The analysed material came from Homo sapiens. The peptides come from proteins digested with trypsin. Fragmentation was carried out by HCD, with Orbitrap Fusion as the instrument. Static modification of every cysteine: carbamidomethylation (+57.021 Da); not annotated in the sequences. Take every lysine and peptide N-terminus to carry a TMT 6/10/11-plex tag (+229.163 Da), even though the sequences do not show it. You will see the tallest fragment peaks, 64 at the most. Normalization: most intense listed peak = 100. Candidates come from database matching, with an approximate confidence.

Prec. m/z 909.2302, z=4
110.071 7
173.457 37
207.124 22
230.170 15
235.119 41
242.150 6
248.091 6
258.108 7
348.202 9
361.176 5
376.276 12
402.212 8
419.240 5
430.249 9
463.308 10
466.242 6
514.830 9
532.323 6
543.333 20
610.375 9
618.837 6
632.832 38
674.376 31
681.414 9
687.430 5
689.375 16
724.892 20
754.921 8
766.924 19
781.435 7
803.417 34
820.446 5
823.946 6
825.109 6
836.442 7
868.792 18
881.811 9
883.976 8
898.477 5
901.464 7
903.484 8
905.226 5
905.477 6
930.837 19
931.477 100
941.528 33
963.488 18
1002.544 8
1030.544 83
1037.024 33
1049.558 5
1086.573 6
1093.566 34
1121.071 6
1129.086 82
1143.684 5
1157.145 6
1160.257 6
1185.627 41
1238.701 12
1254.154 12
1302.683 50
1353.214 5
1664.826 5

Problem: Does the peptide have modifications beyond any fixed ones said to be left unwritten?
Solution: No modification to report.

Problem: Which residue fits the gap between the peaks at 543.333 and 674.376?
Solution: Taking the difference yields 131.043, in agreement with methionine (M), residue mass 131.040.

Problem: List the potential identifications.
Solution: AELMEQVPHIALFCQENRPSIPYAFSK
Estimated probability: 99%
Other candidates: none

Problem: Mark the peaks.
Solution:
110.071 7 imm(H)
173.457 37 n/a
207.124 22 internal-PH-28
230.170 15 whole tag
235.119 41 internal-PH
242.150 6 n/a
248.091 6 n/a
258.108 7 internal-EQ
348.202 9 internal-PHI
361.176 5 n/a
376.276 12 y1
402.212 8 n/a
419.240 5 internal-PHIA
430.249 9 b2
463.308 10 y2
466.242 6 n/a
514.830 9 n/a
532.323 6 internal-PHIAL
543.333 20 b3
610.375 9 y3
618.837 6 n/a
632.832 38 b9^2
674.376 31 b4
681.414 9 y4
687.430 5 n/a
689.375 16 b10^2
724.892 20 b11^2
754.921 8 y11^2
766.924 19 n/a
781.435 7 b12^2
803.417 34 b5
820.446 5 n/a
823.946 6 n/a
825.109 6 n/a
836.442 7 y19^3
868.792 18 y20^3
881.811 9 n/a
883.976 8 n/a
898.477 5 n/a
901.464 7 n/a
903.484 8 a6
905.226 5 n/a
905.477 6 n/a
930.837 19 n/a
931.477 100 b6
941.528 33 y6
963.488 18 y14^2
1002.544 8 a7
1030.544 83 b7
1037.024 33 y15^2
1049.558 5 n/a
1086.573 6 n/a
1093.566 34 y16^2
1121.071 6 n/a
1129.086 82 y17^2
1143.684 5 n/a
1157.145 6 n/a
1160.257 6 n/a
1185.627 41 y18^2
1238.701 12 y9
1254.154 12 y19^2
1302.683 50 y20^2
1353.214 5 n/a
1664.826 5 n/a

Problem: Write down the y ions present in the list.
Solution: y1, y2, y3, y4, y6, y9, y11, y14, y15, y16, y17, y18, y19 and y20.

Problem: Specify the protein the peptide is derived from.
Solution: Serine/threonine-protein phosphatase 4 regulatory subunit 1 (PPP4R1, Q8TF05), residues 104 to 130.